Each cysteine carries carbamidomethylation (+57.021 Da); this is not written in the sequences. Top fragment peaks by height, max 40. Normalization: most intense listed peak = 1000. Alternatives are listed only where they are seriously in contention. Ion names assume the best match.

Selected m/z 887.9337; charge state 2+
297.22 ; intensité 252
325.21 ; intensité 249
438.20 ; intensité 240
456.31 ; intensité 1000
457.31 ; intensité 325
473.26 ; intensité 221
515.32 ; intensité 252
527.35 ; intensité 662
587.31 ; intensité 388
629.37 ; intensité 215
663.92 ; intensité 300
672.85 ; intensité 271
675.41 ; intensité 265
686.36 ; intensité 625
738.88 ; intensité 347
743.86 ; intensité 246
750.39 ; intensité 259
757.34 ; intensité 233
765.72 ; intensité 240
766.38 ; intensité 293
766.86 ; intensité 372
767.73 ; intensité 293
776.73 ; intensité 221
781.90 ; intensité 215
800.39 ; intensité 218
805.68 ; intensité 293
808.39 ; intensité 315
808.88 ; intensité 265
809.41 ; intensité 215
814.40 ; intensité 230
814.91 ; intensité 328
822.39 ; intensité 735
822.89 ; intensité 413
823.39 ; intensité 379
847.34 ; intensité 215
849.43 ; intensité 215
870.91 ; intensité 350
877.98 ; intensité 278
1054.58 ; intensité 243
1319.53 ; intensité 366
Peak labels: 456.31 (y4) | 527.35 (y5 +A) | 473.26 (b5) | 587.31 (b6 +N) | 686.36 (b7 +V) | 1319.53 (b14) | 822.39 (b17^2 +PNI) | 438.20 (y4-H2O) | 457.31 (y4+i)
Match: GKDATNVGDEGGFAPNIL
ID confidence: 90%
Mods: none
Molecular formula: C76H119N21O28
Monoisotopic mass: 1773.8533 Da
Error: -0.3 ppm
Explained intensity: 35%
Precursor neutral mass: 1773.853 Da
Order not fixed by the main ion series: G1-T5, G8-F13, P15-I17

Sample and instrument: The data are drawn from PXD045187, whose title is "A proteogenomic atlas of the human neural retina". The sample comes from Homo sapiens. Sample conditions: material: neural retina; clinical group: healthy (no visual impairment). The enzyme used for digestion was chymotrypsin. Instrument used: timsTOF Pro 2. Fragment masses are of low resolution, good to about 0.5 m/z.